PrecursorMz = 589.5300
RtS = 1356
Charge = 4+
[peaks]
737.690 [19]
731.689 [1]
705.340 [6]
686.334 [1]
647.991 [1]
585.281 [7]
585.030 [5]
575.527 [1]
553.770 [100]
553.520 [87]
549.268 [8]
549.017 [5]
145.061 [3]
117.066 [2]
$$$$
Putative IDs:
1) GSPGDSPEENKERVEEEGGKPK 60%
2) none of these 40%
Explained peaks: a2 117.07, b2 145.06, y20⁴⁺ 553.52, y20⁴⁺ iso1 553.77, precursor-H2O⁴⁺ 585.03, precursor-NH3⁴⁺ 585.28, y17³⁺ 647.99, y18³⁺ 686.33, y19³⁺ 705.34, y20³⁺ 737.69

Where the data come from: Source organism: Homo sapiens. Proteins were subjected to digestion with trypsin. Fragmentation mode: HCD.